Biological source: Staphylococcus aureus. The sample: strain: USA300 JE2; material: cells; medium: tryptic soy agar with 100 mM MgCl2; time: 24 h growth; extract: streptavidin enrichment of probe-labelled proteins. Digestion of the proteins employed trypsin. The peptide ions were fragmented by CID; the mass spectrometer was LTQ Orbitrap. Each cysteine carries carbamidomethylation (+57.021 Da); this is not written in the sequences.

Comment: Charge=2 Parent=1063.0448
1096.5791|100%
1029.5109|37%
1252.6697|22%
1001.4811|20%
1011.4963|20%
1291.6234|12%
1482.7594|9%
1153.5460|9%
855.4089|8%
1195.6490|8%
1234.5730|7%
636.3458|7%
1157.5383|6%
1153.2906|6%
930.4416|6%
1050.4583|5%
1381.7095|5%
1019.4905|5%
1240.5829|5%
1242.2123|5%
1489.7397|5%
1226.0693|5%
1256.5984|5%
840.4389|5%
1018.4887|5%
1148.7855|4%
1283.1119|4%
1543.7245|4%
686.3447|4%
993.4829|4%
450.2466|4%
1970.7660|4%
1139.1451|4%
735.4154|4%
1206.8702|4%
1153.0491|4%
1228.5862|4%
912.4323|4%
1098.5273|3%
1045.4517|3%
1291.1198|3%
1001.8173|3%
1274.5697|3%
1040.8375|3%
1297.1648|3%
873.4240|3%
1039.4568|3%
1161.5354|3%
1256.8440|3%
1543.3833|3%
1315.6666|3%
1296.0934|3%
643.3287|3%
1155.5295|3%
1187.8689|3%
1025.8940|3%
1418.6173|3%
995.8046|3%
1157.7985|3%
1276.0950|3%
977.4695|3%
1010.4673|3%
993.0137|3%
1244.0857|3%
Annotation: 450.2466: y4 | 636.3458: y6 +SV | 735.4154: y7 +V | 1096.5791: y10 +PTY | 1195.6490: y11 +V | 1252.6697: y12 +G | 1381.7095: y13 +E | 1482.7594: y14 +T | 643.3287: b6 | 873.4240: b8 +TE | 930.4416: b9 +G | 1029.5109: b10 +V | 1489.7397: b14 | 855.4089: b8-H2O | 912.4323: b9-H2O | 1011.4963: b10-H2O
Proposed sequence: EITEAVTEGVPTYVSVFAGR
P(correct): 90%
Calculated mass: 2124.0739 Da
Precursor error: +0.5 ppm
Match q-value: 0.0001
Neutral mass: 2124.075 Da